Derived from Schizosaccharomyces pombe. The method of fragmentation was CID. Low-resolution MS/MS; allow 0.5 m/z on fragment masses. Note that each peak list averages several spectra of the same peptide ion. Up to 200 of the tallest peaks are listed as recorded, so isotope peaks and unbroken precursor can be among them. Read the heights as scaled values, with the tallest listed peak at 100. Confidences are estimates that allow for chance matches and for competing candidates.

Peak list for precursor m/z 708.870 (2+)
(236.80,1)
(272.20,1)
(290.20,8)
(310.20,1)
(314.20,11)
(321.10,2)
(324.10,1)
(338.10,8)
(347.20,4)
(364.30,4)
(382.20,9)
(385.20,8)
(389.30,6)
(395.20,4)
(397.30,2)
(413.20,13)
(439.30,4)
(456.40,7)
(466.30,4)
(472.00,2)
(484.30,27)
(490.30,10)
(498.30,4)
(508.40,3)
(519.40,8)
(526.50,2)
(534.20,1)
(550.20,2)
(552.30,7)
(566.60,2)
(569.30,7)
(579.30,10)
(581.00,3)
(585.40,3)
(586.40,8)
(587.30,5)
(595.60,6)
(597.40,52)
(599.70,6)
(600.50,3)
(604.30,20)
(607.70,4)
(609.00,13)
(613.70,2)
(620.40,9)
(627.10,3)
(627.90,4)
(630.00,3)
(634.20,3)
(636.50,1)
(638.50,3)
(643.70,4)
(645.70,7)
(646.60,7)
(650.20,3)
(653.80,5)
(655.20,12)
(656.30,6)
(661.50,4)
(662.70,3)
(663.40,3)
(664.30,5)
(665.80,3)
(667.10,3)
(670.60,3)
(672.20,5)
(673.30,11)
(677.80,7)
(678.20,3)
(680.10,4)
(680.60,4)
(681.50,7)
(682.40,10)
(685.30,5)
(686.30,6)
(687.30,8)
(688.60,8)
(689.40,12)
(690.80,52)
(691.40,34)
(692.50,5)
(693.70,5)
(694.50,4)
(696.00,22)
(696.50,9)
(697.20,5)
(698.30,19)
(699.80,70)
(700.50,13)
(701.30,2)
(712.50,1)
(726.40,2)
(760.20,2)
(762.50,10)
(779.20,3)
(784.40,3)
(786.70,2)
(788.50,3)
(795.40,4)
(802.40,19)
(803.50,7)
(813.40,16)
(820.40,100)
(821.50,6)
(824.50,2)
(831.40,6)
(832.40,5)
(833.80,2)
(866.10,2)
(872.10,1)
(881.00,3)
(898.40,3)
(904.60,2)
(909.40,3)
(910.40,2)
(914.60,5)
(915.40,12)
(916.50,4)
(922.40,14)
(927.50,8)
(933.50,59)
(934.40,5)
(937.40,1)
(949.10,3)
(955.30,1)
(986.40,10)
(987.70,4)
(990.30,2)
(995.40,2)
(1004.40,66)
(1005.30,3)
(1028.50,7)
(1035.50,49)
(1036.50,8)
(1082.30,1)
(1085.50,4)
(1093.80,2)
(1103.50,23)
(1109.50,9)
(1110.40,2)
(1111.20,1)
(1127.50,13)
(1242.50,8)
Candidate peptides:
  AEIVAIDTNTVDR 99%
Molecular formula: C59H101N17O23 | Matched intensity: 51% | Bond coverage: 11 of 12 | Order taken from the database: D7-T8
Peak annotations: 820.40: y7 | 699.80: precursor-H2O^2 | 1004.40: y9 | 933.50: y8 | 597.40: b6 | 484.30: b5 | 1103.50: y10 | 604.30: y5 | 802.40: y7-H2O | 813.40: b8 | 609.00: y11^2 | 1127.50: b11 | 413.20: b4 | 915.40: y8-H2O | 673.30: y12^2 | 314.20: b3 | 490.30: y4 | 579.30: b6-H2O | 1109.50: b11-H2O | 385.20: a4 | 290.20: y2 | 1242.50: b12 | 687.30: y6-H2O | 927.50: b9 | 803.50: y7-H2O isotope | 1028.50: b10 | 821.50: y7 isotope | 389.30: y3 | 934.40: y8 isotope | 395.20: b4-H2O | 795.40: b8-H2O | 466.30: b5-H2O | 1005.30: y9 isotope | 909.40: b9-H2O | 1110.40: b11-H2O isotope